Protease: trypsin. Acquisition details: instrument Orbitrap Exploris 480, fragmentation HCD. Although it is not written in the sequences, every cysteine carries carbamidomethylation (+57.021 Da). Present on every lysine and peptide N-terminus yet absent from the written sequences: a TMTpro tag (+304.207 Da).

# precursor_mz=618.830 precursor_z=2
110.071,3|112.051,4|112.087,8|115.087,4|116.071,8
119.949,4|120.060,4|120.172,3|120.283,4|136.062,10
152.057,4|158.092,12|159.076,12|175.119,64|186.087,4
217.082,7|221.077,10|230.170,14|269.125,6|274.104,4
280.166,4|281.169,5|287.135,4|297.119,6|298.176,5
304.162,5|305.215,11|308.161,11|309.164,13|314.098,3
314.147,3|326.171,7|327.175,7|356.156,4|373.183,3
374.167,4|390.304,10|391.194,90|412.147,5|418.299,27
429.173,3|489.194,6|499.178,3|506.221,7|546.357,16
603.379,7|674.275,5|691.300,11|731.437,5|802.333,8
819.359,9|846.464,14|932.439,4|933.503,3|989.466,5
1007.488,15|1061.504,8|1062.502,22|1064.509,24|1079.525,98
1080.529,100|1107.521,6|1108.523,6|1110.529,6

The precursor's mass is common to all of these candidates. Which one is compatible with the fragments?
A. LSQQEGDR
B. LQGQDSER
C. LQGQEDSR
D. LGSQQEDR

Select B (LQGQDSER).

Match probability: 99%
Peak assignments:
175.119: y(1)
304.162: y(2)
391.194: y(3)
506.221: y(4)
691.300: y(6)
819.359: y(7)
418.299: b(1)
546.357: b(2)
603.379: b(3)
731.437: b(4)
846.464: b(5)
933.503: b(6)
158.092: y(1)-NH3
287.135: y(2)-NH3
373.183: y(3)-H2O
374.167: y(3)-NH3
489.194: y(4)-NH3
674.275: y(6)-NH3
802.333: y(7)-NH3
390.304: a(1)
314.147: QGQ internal
429.173: QGQD internal
112.087: imm R-NH3
305.215: tag ion